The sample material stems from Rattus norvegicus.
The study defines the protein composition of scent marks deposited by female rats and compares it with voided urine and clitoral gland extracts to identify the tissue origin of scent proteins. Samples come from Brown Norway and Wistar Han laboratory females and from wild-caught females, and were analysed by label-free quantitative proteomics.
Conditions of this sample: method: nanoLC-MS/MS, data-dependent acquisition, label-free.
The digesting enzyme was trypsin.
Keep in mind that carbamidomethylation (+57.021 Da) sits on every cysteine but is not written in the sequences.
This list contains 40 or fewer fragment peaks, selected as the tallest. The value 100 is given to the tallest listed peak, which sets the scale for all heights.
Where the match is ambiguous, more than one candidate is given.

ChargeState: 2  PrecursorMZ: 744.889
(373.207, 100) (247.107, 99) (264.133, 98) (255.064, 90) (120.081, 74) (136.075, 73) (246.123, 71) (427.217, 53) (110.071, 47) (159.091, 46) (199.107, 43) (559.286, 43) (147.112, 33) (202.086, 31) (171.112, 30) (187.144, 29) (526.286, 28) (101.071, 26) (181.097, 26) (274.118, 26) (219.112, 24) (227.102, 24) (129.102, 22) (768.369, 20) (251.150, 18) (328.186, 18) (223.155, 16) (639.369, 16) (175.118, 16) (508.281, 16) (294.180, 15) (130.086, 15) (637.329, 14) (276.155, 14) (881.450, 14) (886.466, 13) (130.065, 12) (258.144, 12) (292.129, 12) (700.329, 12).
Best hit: QYPTLDVIWPEK (confident)
Monoisotopic mass: 1487.7660 Da
Explained intensity: 47%
Residues whose order the peaks leave open: Q1-Y2, P3-L5, D6-I8
Identified fragments: 101.071 [a1], 129.102 [y1-H2O], 130.086 [y1-NH3], 136.075 [immonium Y], 147.112 [y1], 159.091 [immonium W], 258.144 [y2-H2O], 264.133 [a2], 274.118 [b2-H2O], 276.155 [y2], 292.129 [b2], 328.186 [int LDV], 373.207 [y3], 427.217 [int PTLD], 526.286 [int PTLDV], 559.286 [y4], 639.369 [int PTLDVI], 700.329 [b6-H2O], 886.466 [y7]